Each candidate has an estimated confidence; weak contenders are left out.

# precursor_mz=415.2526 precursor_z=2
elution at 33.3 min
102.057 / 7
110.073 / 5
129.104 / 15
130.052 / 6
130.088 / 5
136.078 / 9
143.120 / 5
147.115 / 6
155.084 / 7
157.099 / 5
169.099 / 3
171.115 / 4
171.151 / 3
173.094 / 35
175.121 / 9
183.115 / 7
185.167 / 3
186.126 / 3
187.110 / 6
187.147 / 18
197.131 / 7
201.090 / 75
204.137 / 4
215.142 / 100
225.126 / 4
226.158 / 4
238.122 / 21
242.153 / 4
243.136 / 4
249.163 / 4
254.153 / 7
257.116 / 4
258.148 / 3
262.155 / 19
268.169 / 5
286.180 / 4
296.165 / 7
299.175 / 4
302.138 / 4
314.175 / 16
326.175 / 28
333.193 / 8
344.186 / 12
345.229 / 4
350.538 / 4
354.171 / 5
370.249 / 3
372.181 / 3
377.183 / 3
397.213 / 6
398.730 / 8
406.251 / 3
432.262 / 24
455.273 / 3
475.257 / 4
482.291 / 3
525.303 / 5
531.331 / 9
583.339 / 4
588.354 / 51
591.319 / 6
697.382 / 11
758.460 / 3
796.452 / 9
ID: AGIGVVASR
Estimated confidence: very strong
Chemical formula: C35H64N12O11; Theoretical neutral mass: 828.4818 Da; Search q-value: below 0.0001; Precursor neutral mass: 828.491 Da
Peak identities: y6 (588.354), y4 (432.262), y2 (262.155), y1 (175.121), y5 (531.331), y3 (333.193), b4 (299.175), b3 (242.153), parent-H2O 2+ (406.251), y8 (758.460)

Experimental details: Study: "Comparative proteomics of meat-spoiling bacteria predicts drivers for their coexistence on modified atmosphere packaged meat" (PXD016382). Experimental condition: material: bacterial cells; medium: meat simulation medium; time: exponential growth phase. The sample was digested using trypsin. The measurements used Q Exactive HF-X as the mass spectrometer and HCD for fragmentation.